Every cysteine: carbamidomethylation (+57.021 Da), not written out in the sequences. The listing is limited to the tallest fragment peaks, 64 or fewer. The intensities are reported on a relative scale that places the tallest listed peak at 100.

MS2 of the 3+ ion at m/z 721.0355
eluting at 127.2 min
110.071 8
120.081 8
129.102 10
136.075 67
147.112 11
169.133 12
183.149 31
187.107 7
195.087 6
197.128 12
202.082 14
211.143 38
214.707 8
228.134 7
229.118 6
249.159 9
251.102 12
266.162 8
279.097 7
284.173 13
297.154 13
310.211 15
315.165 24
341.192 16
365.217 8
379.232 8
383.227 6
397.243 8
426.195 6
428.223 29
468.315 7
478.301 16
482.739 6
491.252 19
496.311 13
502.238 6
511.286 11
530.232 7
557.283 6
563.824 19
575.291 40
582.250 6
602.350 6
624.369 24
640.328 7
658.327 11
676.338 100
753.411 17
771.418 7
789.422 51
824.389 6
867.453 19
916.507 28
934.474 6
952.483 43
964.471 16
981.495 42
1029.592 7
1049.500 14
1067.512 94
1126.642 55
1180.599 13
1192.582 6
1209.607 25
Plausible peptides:
  LPVSVQENNIDYLTFSGHK (moderate, 80%)
  PLVSVQENNIDYLTFSGHK (very low, 20%)
Observed mass: 2160.085 Da
Explained peaks (best match):
mz,ion
110.071,H immonium
120.081,F immonium
129.102,y1-H2O
136.075,Y immonium
147.112,y1
169.133,int(PV-CO)
183.149,a2
187.107,int(VS)
195.087,int(GH)
197.128,int(PV)
211.143,b2
228.134,int(VQ)
229.118,int(ID)
251.102,int(DY-CO)
266.162,y2-H2O
279.097,int(DY)
284.173,y2
297.154,int(SVQ-H2O)
310.211,b3
315.165,int(SVQ)
341.192,y3
379.232,b4-H2O
383.227,int(PVSV)
397.243,b4
428.223,y4
468.315,a5
478.301,b5-H2O
496.311,b5
511.286,int(PVSVQ)
557.283,y5-H2O
575.291,y5
624.369,b6
640.328,int(PVSVQE)
658.327,y6-H2O
676.338,y6
753.411,b7
771.418,y7-H2O
789.422,y7
824.389,y14-H2O²⁺
867.453,b8
934.474,y8-H2O
952.483,y8
964.471,b9-NH3
981.495,b9
1049.500,y9-H2O
1067.512,y9
1180.599,y10
1192.582,b11-NH3
1209.607,b11

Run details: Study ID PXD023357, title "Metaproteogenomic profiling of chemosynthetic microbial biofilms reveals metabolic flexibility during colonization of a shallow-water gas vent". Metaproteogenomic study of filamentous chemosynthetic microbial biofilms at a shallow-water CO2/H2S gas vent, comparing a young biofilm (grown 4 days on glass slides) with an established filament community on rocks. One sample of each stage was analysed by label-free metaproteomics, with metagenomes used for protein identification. Enzyme used for proteolysis: trypsin.